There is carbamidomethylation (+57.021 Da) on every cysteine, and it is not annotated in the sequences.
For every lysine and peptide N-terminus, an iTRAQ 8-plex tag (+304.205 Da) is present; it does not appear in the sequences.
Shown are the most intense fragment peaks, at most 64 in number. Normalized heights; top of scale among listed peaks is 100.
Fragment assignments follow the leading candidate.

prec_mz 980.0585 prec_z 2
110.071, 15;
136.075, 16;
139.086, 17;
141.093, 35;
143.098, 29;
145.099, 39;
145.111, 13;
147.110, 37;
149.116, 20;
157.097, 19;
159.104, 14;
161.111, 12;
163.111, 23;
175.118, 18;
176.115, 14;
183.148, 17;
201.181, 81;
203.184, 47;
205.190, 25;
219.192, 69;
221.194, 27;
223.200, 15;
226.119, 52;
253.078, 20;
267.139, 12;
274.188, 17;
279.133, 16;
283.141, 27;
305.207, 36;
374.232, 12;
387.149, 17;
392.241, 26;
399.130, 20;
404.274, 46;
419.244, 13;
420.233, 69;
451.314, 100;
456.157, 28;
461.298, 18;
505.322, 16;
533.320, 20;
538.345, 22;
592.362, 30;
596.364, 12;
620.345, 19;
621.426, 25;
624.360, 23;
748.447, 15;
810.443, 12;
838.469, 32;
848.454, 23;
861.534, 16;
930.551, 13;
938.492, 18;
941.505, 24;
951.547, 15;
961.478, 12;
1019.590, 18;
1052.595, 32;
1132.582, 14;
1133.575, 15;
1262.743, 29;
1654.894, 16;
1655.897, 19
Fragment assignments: 451.314 [y1 +K], 621.426 [y3 +GI], 404.274 [b1 +V], 461.298 [b2 +G], 624.360 [b3 +Y], 810.443 [b4 +W], 938.492 [b5 +Q], 596.364 [a3], 136.075 [immonium Y], 305.207 [intact tag]
Best candidate: VGYWQLTADGIK (0.99)
PTMs: only the fixed ones
Molecular formula: C77[13C]14H143N21[15N]2O24
Monoisotopic mass: 1958.1087 Da
Mass error: -3.2 ppm
Matched intensity: 19%
From protein: Cathepsin D-like protein (C7M84_021052, A0A423SAG9)
Organism: Penaeus vannamei
Neutral mass: 1958.102 Da

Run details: The sample analysed here came from Penaeus vannamei. Sample conditions: material: hepatopancreas; treatment: white spot syndrome virus infection; time: 12 h post infection. Cleaved with trypsin. Data acquired on Q Exactive HF.